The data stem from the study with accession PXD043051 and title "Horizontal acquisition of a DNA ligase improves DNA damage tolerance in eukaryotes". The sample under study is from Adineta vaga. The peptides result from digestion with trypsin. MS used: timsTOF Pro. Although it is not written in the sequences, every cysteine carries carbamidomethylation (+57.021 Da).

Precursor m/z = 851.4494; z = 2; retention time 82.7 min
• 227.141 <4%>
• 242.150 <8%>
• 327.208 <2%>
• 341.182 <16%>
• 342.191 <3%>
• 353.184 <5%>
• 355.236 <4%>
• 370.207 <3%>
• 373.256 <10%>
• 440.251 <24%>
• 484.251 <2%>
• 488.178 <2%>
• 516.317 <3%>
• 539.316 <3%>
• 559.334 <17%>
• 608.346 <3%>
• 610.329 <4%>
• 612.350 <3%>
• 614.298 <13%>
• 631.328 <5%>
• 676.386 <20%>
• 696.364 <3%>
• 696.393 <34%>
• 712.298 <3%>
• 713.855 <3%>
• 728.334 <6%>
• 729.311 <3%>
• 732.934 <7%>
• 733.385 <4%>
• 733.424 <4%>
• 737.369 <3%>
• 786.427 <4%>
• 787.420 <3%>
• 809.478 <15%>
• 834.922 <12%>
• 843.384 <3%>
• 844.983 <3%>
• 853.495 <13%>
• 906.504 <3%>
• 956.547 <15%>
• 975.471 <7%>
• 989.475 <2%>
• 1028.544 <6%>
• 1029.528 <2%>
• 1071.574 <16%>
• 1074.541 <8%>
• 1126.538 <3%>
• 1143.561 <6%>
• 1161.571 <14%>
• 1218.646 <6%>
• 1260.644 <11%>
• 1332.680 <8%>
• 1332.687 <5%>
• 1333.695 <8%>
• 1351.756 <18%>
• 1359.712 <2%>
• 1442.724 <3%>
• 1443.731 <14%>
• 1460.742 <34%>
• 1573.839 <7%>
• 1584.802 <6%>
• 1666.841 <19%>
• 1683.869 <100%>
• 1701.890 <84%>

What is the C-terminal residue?
R, arginine.

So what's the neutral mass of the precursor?
1700.884 Da, where the mass equals 2 times (m/z − 1.00728).

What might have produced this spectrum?
  QIQNFDFLHWVVR (99%)

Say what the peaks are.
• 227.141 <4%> ?
• 242.150 <8%> b2
• 327.208 <2%> ?
• 341.182 <16%> ?
• 342.191 <3%> ?
• 353.184 <5%> b3-17
• 355.236 <4%> ?
• 370.207 <3%> b3
• 373.256 <10%> y3
• 440.251 <24%> ?
• 484.251 <2%> b4
• 488.178 <2%> ?
• 516.317 <3%> ?
• 539.316 <3%> ?
• 559.334 <17%> y4
• 608.346 <3%> ?
• 610.329 <4%> ?
• 612.350 <3%> ?
• 614.298 <13%> b5-17
• 631.328 <5%> b5
• 676.386 <20%> ?
• 696.364 <3%> ?
• 696.393 <34%> y5
• 712.298 <3%> ?
• 713.855 <3%> ?
• 728.334 <6%> b6-18
• 729.311 <3%> b6-17
• 732.934 <7%> ?
• 733.385 <4%> ?
• 733.424 <4%> ?
• 737.369 <3%> ?
• 786.427 <4%> ?
• 787.420 <3%> y12^2+
• 809.478 <15%> y6
• 834.922 <12%> ?
• 843.384 <3%> ?
• 844.983 <3%> ?
• 853.495 <13%> ?
• 906.504 <3%> ?
• 956.547 <15%> y7
• 975.471 <7%> ?
• 989.475 <2%> b8-17
• 1028.544 <6%> ?
• 1029.528 <2%> ?
• 1071.574 <16%> y8
• 1074.541 <8%> ?
• 1126.538 <3%> b9-17
• 1143.561 <6%> b9
• 1161.571 <14%> ?
• 1218.646 <6%> y9
• 1260.644 <11%> ?
• 1332.680 <8%> ?
• 1332.687 <5%> y10
• 1333.695 <8%> ?
• 1351.756 <18%> ?
• 1359.712 <2%> ?
• 1442.724 <3%> y11-18
• 1443.731 <14%> y11-17
• 1460.742 <34%> y11
• 1573.839 <7%> y12
• 1584.802 <6%> ?
• 1666.841 <19%> ?
• 1683.869 <100%> ?
• 1701.890 <84%> precursor

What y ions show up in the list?
y3, y4, y5, y6, y7, y8, y9, y10, y11 and y12.

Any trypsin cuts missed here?
Zero missed sites.

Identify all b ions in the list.
b2, b3, b4, b5 and b9.

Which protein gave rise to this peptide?
Glycosyl hydrolase family 13 catalytic domain-containing protein (EDS130_LOCUS26417, A0A814MS00, Adineta ricciae), residues 342 to 354 (shared; other genes: 1).